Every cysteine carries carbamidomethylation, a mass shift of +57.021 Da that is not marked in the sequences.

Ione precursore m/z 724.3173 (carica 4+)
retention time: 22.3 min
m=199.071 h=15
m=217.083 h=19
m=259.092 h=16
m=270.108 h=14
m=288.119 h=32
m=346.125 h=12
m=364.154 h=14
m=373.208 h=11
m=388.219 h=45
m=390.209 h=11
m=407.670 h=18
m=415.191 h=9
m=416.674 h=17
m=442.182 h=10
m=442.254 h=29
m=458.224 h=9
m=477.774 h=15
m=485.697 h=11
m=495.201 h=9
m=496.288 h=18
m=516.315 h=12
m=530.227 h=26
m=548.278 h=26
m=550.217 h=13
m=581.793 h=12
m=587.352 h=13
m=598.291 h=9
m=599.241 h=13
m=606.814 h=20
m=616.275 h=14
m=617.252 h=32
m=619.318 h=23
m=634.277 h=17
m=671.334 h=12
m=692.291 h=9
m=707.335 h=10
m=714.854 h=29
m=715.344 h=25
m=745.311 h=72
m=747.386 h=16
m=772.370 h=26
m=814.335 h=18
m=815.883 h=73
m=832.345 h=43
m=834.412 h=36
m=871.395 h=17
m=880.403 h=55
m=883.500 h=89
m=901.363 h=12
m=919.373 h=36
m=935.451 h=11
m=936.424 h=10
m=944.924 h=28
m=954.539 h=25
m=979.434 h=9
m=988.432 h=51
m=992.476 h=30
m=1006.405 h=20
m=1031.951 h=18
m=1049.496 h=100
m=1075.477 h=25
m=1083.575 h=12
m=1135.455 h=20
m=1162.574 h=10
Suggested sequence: REEDSQSSSEESDSEEEAPAQAKPSGK
ID confidence: 99%
Elemental formula: C113H180N34O55
Theoretical neutral mass: 2893.2333 Da
Error: +2.3 ppm
Source protein: Treacle protein (TCOF1, Q13428)
Location: 406-432
Explained peaks:
m=199.071 h=15 "internal-SE-H2O"
m=217.083 h=19 "internal-SE"
m=259.092 h=16 "internal-EE"
m=270.108 h=14 "?"
m=288.119 h=32 "?"
m=346.125 h=12 "internal-SEE"
m=364.154 h=14 "b6-H2O²⁺"
m=373.208 h=11 "?"
m=388.219 h=45 "y4"
m=390.209 h=11 "?"
m=407.670 h=18 "b7-H2O²⁺"
m=415.191 h=9 "b3"
m=416.674 h=17 "b7²⁺"
m=442.182 h=10 "?"
m=442.254 h=29 "y9²⁺"
m=458.224 h=9 "?"
m=477.774 h=15 "y10²⁺"
m=485.697 h=11 "?"
m=495.201 h=9 "b9-NH3²⁺"
m=496.288 h=18 "internal-PAQAK"
m=516.315 h=12 "y5"
m=530.227 h=26 "b4"
m=548.278 h=26 "?"
m=550.217 h=13 "?"
m=581.793 h=12 "?"
m=587.352 h=13 "y6"
m=598.291 h=9 "?"
m=599.241 h=13 "b5-H2O"
m=606.814 h=20 "y12²⁺"
m=616.275 h=14 "?"
m=617.252 h=32 "b5"
m=619.318 h=23 "?"
m=634.277 h=17 "?"
m=671.334 h=12 "y13²⁺"
m=692.291 h=9 "?"
m=707.335 h=10 "?"
m=714.854 h=29 "y14²⁺"
m=715.344 h=25 "?"
m=745.311 h=72 "b6"
m=747.386 h=16 "?"
m=772.370 h=26 "y15²⁺"
m=814.335 h=18 "b7-H2O"
m=815.883 h=73 "y16²⁺"
m=832.345 h=43 "b7"
m=834.412 h=36 "?"
m=871.395 h=17 "y17-H2O²⁺"
m=880.403 h=55 "y17²⁺"
m=883.500 h=89 "y9"
m=901.363 h=12 "b8-H2O"
m=919.373 h=36 "b8"
m=935.451 h=11 "?"
m=936.424 h=10 "y18-NH3²⁺"
m=944.924 h=28 "y18²⁺"
m=954.539 h=25 "y10"
m=979.434 h=9 "y19-H2O²⁺"
m=988.432 h=51 "y19²⁺"
m=992.476 h=30 "?"
m=1006.405 h=20 "b9"
m=1031.951 h=18 "y20²⁺"
m=1049.496 h=100 "?"
m=1075.477 h=25 "y21²⁺"
m=1083.575 h=12 "y11"
m=1135.455 h=20 "b10"
m=1162.574 h=10 "?"

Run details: The biological material was derived from Homo sapiens. The sample: strain: HEK293T; material: cells. Cleavage enzyme: trypsin. Fragmentation mode: HCD.